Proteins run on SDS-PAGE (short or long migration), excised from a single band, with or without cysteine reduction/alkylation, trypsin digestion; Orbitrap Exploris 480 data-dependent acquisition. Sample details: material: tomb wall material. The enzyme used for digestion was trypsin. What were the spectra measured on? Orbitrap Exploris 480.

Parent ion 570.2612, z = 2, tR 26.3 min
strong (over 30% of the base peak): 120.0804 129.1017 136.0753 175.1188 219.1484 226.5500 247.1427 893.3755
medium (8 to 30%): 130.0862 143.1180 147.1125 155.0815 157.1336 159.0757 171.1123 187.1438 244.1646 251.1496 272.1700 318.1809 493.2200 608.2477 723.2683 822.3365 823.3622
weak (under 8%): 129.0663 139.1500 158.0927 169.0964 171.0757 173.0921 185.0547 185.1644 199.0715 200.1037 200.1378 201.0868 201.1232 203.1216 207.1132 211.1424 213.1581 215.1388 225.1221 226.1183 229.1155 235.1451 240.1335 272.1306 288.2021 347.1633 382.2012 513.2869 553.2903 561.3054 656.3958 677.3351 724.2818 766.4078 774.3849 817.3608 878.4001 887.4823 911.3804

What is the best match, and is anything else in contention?
* FVAVDDC[Carbamidomethyl]GTR: confident

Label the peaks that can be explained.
{"120.0804": "imm(F)", "143.1180": "int VA-CO", "158.0927": "y1-NH3", "159.0757": "int GT", "171.1123": "int VA", "175.1188": "y1", "219.1484": "a2", "247.1427": "b2", "318.1809": "b3", "493.2200": "y4", "608.2477": "y5", "723.2683": "y6", "822.3365": "y7", "893.3755": "y8"}

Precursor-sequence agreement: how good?
The theoretical value, m/z 570.2611, yields a relative error of +0.1 ppm.